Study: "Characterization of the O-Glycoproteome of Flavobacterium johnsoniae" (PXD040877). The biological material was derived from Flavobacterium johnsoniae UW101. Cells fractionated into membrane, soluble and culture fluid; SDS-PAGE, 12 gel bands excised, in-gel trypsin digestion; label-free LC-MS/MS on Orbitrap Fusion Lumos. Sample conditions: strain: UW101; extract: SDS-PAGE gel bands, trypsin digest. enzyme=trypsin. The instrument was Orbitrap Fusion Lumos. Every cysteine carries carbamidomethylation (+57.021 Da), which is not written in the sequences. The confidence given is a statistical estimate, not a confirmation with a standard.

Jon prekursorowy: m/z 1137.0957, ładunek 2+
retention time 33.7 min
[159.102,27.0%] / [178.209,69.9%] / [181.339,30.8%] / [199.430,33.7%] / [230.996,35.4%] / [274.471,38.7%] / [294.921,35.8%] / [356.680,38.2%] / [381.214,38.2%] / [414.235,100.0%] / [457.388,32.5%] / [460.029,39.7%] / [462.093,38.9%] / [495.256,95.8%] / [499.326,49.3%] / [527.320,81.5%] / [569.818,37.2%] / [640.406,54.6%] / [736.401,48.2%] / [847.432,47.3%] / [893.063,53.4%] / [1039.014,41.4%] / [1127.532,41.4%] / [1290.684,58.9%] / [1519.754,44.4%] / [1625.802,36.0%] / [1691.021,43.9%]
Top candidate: IGKDIINNDGQQIQQLNFSK
Reliability: 90%
Other candidates: -
Modifications: none; Monoisotopic mass: 2272.1812 Da; From protein: DUF5977 domain-containing protein (Fjoh_2055, A5FI79); Measured neutral mass: 2272.177 Da; Order not fixed by the main ion series: I1-D4, N8-D9, G10-Q14, Q15-L16, F18-K20
Matched peaks: {"381.214": "y3", "414.235": "b4", "495.256": "y4", "499.326": "a5", "527.320": "b5", "640.406": "b6", "736.401": "y6", "847.432": "y7-17", "1290.684": "y11", "1519.754": "y13"}